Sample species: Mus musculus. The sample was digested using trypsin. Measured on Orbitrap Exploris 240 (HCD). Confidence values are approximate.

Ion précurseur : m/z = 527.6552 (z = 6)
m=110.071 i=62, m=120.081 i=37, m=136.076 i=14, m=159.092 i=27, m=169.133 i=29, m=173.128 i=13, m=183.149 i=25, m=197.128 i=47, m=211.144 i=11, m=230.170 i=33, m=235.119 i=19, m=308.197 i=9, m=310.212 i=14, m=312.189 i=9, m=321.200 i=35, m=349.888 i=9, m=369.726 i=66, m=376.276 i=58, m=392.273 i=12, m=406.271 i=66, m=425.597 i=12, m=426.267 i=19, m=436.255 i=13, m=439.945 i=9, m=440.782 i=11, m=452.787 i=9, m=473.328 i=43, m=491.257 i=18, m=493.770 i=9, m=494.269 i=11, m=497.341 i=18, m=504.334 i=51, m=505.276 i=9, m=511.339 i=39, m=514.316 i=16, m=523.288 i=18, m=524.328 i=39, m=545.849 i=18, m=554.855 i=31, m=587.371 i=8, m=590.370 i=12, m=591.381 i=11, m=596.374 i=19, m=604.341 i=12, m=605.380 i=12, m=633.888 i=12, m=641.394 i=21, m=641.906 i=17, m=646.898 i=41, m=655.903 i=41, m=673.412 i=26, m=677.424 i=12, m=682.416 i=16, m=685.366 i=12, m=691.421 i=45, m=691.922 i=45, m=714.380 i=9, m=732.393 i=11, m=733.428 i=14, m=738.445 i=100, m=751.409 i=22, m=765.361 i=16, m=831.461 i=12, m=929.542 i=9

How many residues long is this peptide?
Its length is 25 residues.

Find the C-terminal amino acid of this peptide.
Lysine [K].

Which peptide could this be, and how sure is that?
SK(tmt)RPIPISTTAPPIQSPLPVIPHQK(tmt), 99%

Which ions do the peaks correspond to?
376.276,y1
504.334,y2
641.394,y3
321.200,y3++
738.445,y4
369.726,y4++
426.267,y5++
524.328,y7++
349.888,y7+++
406.271,b5++
511.339,b7++
554.855,b8++
605.380,b9++
655.903,b10++
691.421,b11++
545.849,b8-H2O++
596.374,b9-H2O++
646.898,b10-H2O++
682.416,b11-H2O++
169.133,internal PV-CO
183.149,internal PI-CO
197.128,internal PV
211.144,internal PI
235.119,internal PH
308.197,internal PIP
310.212,internal LPV
436.255,internal PPIQ
523.288,internal PPIQS
110.071,imm H
230.170,cleaved tag
691.922,b11++ 13C

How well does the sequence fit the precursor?
The calculated value is m/z 527.6556, and the resulting error is -0.8 ppm.

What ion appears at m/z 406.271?
The signal at m/z 406.271 is annotated b5++: the first 5 residues (SKRPI), charge 2+.

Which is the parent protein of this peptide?
LIM domain-binding protein 3 (Ldb3, Q9JKS4), residues 83 to 107.

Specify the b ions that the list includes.
b5, b7, b8, b9, b10 and b11.